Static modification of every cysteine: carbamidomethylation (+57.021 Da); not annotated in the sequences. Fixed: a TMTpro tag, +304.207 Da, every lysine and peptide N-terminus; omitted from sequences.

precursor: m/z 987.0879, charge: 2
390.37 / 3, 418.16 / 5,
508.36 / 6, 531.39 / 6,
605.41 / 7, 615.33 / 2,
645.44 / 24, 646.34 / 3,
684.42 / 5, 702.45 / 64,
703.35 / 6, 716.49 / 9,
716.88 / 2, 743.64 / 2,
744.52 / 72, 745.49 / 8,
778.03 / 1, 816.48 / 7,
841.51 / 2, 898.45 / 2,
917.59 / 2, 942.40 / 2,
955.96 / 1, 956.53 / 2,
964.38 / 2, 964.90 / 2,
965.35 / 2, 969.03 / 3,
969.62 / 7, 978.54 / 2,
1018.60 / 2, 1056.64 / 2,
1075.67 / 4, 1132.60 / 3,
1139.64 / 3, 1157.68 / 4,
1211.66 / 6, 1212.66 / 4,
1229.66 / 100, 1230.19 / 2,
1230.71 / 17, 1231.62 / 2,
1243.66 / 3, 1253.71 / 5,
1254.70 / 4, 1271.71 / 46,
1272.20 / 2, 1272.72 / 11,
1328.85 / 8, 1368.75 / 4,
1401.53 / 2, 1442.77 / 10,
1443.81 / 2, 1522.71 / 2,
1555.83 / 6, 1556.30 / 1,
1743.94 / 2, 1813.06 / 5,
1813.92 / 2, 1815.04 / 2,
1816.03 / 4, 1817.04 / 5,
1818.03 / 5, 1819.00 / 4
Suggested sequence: LLNVPGGTTNPPGK
Est. probability: 0.99
Not ruled out: none close
Formula: C76[13C]14H151N19[15N]4O25
Calculated mass: 1972.1603 Da
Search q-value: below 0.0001
Protein match: Alkaline serine exoprotease A (KY5_5185, A0A291QFG7)
Position in protein: 399-412
Species: Streptomyces formicae
Measured neutral mass: 1972.161 Da
Ion assignments:
- y2, 508.36
- y3, 605.41
- y4, 702.45
- y5, 816.48
- y6, 917.59
- y7, 1018.60
- y8, 1075.67
- y9, 1132.60
- y10, 1229.66
- y11, 1328.85
- y12, 1442.77
- y13, 1555.83
- b1, 418.16
- b2, 531.39
- b3, 645.44
- b4, 744.52
- b5, 841.51
- b8, 1056.64
- b9, 1157.68
- b10, 1271.71
- b11, 1368.75
- y4-H2O, 684.42
- y10-H2O, 1211.66
- b9-H2O, 1139.64
- b10-H2O, 1253.71
- a1, 390.37
- a4, 716.49
- a10, 1243.66
- b3 isotope, 646.34
- y4 isotope, 703.35
- b4 isotope, 745.49
- y12 isotope, 1443.81

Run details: Derived from Streptomyces formicae. Experimental condition: material: whole-cell biomass; medium: SFM agar; time: 5 days growth. Protease used: trypsin. For these measurements the instrument was Orbitrap Eclipse and fragmentation was done by CID. Fragment tolerance: 0.5 m/z.